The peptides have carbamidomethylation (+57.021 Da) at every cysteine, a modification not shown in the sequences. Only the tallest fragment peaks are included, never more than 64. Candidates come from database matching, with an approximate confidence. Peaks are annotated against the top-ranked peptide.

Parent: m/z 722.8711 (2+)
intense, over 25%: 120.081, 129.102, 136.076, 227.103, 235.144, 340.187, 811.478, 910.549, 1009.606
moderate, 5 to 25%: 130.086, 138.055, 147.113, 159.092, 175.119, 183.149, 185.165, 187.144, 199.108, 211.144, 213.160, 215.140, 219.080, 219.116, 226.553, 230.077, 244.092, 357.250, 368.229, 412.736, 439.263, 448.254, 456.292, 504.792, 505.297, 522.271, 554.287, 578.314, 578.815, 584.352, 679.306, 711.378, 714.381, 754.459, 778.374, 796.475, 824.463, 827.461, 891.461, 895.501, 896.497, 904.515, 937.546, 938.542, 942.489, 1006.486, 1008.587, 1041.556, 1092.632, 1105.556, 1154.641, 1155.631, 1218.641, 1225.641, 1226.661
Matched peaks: 175.119 (y1), 679.306 (y5), 778.374 (y6), 891.461 (y7), 1006.486 (y8), 1105.556 (y9), 1218.641 (y10), 227.103 (b2), 340.187 (b3), 554.287 (b5), 714.381 (y6-CH4SO), 827.461 (y7-CH4SO), 942.489 (y8-CH4SO), 1041.556 (y9-CH4SO), 1154.641 (y10-CH4SO), 199.108 (a2)
Candidate sequences:
#1 PELVDLVEM[Oxidation]EVR: very strong, 99%
Modifications: oxidation on M9
Chemical formula: C62H105N15O22S
Calculated mass: 1443.7279 Da
Precursor error: -0.2 ppm
Share of listed intensity explained: 28%
Backbone bonds with an ion: 7 of 11
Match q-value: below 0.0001
From protein: Elongation factor Tu (tuf, H9UD99)
Protein positions: 144-155
Taxon: Fervidobacterium pennivorans
Order not shown by the fragments: P1-E2, E8-V11

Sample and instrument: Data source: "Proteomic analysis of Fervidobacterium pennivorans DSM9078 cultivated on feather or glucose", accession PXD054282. The sample was obtained from Fervidobacterium pennivorans DSM 9078. The sample: strain: DSM 9078; genome: CP003260. The digestion used trypsin. Acquired on Orbitrap Exploris 480.